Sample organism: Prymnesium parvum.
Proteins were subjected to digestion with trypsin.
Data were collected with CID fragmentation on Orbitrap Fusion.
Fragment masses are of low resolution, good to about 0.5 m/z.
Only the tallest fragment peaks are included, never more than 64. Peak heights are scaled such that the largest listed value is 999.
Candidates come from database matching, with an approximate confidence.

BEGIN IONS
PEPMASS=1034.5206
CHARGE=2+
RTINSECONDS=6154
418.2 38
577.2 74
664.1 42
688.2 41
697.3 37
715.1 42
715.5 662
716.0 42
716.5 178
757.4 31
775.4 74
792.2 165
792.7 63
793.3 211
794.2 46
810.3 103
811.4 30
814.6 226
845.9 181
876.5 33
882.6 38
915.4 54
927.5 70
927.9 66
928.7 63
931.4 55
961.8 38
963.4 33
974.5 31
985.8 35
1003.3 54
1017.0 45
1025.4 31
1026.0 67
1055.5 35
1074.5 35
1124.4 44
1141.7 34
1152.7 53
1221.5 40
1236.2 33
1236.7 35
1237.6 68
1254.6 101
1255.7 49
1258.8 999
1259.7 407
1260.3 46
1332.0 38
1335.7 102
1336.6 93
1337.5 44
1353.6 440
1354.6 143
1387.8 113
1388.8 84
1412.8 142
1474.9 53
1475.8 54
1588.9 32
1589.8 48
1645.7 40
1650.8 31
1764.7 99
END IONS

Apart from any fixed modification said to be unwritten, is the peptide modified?
No.

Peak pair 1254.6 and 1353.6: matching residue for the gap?
The gap is 99.0, which matches valine (V), residue mass 99.1.

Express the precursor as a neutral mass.
The expression (m/z − 1.00728) × 2 evaluates to 2067.027 Da.

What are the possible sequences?
MGYAGNSEPSFIVPTVIGTK
Estimated confidence: 99%

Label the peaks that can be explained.
- y4, 418.2
- y7 +PTV, 715.5
- y8 +V, 814.6
- y9 +I, 927.5
- y12 +PSF, 1258.8
- y13 +E, 1387.8
- y14 +S, 1474.9
- y15 +N, 1588.9
- b8, 810.3
- b12, 1254.6
- b13 +V, 1353.6
- b16 +PTV, 1650.8
- b6-NH3, 577.2
- b8-H2O, 792.2
- b8-NH3, 793.3
- b11-NH3, 1124.4
- b12-H2O, 1236.7
- b12-NH3, 1237.6
- b13-H2O, 1335.7
- b8-NH3 M+1, 794.2
- b8 M+1, 811.4
- b12 M+1, 1255.7
- y12 M+1, 1259.7
- b13 M+1, 1354.6
- y13 M+1, 1388.8
- y14 M+1, 1475.8

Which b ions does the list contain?
b8, b12, b13 and b16.

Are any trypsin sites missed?
No missed sites.